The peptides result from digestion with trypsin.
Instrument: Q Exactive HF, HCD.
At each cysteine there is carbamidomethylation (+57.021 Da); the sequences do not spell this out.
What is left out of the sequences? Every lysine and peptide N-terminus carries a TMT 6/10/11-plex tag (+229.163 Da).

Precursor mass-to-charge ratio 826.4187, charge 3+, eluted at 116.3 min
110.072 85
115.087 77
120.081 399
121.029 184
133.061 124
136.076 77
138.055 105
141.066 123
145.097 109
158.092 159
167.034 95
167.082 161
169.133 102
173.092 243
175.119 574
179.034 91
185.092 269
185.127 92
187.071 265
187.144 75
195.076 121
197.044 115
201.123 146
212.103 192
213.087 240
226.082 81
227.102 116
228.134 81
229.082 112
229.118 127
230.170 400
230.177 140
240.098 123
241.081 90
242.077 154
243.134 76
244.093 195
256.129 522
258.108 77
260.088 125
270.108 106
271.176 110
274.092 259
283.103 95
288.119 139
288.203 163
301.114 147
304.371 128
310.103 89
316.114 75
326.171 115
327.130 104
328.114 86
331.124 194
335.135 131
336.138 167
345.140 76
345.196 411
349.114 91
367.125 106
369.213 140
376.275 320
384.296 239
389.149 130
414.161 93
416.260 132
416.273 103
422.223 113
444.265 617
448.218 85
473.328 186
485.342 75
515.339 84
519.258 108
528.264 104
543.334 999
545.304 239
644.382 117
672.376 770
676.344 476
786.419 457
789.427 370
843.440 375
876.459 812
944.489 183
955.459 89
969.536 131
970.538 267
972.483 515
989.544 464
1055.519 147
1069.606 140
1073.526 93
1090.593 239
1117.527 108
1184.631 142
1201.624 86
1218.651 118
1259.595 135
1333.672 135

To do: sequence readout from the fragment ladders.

The precursor ion at m/z 826.4187 carries charge 3+, so its neutral mass is 2476.234 Da.

y series | from C-terminus | start H2O + H+ (19.018):
y1 175.119: +156.101 = R
y2 288.203: +113.084 = L/I
y3 416.260: +128.057 = Q
y4 545.304: +129.044 = E
y5 676.344: +131.040 = M
y6 789.427: +113.083 = L/I
y7 876.459: +87.032 = S
y8 989.544: +113.085 = L/I
y9 1090.593: +101.049 = T
y10 1218.651: +128.058 = Q
y11 1333.672: +115.021 = D
Subtracting the last y ion from MH+: 1143.57 = a gap that this step does not resolve

b series, read from the N-terminus, starting from a proton (1.007):
b1 345.196: +344.189 = D with the terminal +229.16
b2 444.265: +99.069 = V
b3 543.334: +99.069 = V
b4 672.376: +129.042 = E
b5 786.419: +114.043 = N
b6 843.440: +57.021 = G
b7 972.483: +129.043 = E
b8 1073.526: +101.043 = T
b 1259.595: +186.069 = a gap, perhaps W, or A + D, or E + G

Between the cleavages of b 1073.526 and y 1333.672, by the precursor mass: 71.05 = A

The assignment is DVVENGETADQTLSLMEQLR, and calculation gives its mass as 2476.232 Da. Caveat: nothing in these steps tells L from I.

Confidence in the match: 99%
Interpreted peaks:
ion	m/z
y1+	175.119
y2+	288.203
y3+	416.260
y4+	545.304
y5+	676.344
y6+	789.427
y7+	876.459
y8+	989.544
y9+	1090.593
y10+	1218.651
y11+	1333.672
b1+	345.196
b2+	444.265
b3+	543.334
b4+	672.376
b5+	786.419
b6+	843.440
b7+	972.483
b8+	1073.526
b10+	1259.595
y1-NH3+	158.092
y2-NH3+	271.176
y10-NH3+	1201.624
b7-NH3+	955.459
b8-H2O+	1055.519
a2+	416.273
a3+	515.339
a4+	644.382
a7+	944.489
int. TA-CO	145.097
int. TA	173.092
int. GE	187.071
int. LS	201.123
int. EN-H2O	226.082
int. VE	229.118
int. EQ-H2O	240.098
int. EN	244.093
int. EQ	258.108
int. GET-H2O	270.108
int. ENG-H2O	283.103
int. GET	288.119
int. ENG	301.114
int. DQT-H2O	327.130
int. DQT	345.140
int. MEQ	389.149
whole tag	230.170